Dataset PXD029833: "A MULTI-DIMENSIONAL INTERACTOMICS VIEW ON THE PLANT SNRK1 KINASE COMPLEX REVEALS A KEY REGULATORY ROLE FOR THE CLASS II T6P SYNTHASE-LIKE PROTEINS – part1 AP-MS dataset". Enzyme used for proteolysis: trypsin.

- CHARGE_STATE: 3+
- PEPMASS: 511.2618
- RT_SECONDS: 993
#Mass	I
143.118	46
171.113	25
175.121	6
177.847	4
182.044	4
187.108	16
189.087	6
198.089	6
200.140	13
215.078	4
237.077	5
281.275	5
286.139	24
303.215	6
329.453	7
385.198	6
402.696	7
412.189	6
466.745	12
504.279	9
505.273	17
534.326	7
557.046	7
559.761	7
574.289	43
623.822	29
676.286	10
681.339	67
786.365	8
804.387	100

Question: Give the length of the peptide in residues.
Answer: 15 residues.

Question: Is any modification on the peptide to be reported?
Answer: No reportable modification.

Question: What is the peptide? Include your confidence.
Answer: {"GLDVGSAKPSDSDRK": "high, 99%"}

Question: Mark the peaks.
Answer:
* 143.118 = a2
* 171.113 = b2
* 200.140 = internal-AK
* 286.139 = b3
* 303.215 = y2
* 402.696 = y7^2
* 466.745 = y8^2
* 505.273 = y4
* 574.289 = y11^2
* 623.822 = y12^2
* 681.339 = y13^2
* 786.365 = y7-H2O
* 804.387 = y7

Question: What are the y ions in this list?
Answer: y2, y4, y7, y8, y11, y12 and y13.

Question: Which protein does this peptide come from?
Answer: tRNA dimethylallyltransferase 9 (IPT9, Q9C5J6), residues 89 to 103 (shared; other genes: 2).

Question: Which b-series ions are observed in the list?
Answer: b2 and b3.

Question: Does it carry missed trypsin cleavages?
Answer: Yes, 1: after R14.